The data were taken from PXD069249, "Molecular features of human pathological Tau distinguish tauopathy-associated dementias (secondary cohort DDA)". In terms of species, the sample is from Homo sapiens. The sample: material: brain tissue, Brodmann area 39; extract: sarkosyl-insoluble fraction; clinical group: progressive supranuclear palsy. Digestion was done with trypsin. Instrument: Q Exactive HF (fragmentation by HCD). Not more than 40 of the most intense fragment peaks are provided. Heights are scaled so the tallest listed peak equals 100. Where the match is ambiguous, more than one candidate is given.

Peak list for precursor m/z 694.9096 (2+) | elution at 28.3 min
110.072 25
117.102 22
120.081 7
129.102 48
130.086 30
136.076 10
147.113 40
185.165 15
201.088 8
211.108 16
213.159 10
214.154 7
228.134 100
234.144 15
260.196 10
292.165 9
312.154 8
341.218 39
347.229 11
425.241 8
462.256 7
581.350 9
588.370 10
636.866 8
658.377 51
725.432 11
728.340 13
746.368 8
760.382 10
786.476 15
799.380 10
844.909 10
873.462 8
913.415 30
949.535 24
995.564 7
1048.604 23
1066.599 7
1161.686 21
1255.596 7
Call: VQIVYKPVDLSK
Assignment confidence: firm
Elemental formula: C65H109N15O18 | Monoisotopic mass: 1387.8075 Da | Error: -2.1 ppm | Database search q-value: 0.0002 | Measured neutral mass: 1387.805 Da
Labelled peaks: 228.134 (b2); 658.377 (y6); 129.102 (y1-H2O); 147.113 (y1); 341.218 (b3); 130.086 (y1-NH3); 949.535 (y8); 1048.604 (y9); 1161.686 (y10); 211.108 (b2-NH3); 234.144 (y2); 786.476 (y7); 185.165 (int. IV-CO); 347.229 (y3); 136.076 (Imm-Y); 213.159 (int. IV); 581.350 (y10++); 292.165 (int. YK); 312.154 (int. PVD); 636.866 (y11-NH3++); 425.241 (int. PVDL); 462.256 (y4)
Further peaks fit a co-eluting peptide: IMRPDDANVAGNVHGGTILK/3 at m/z 693.36, with 260.196 (y2); 588.370 (y6); 725.432 (y7); 728.340 (b6); 799.380 (b7); 913.415 (b8); 995.564 (y10); 1066.599 (y11)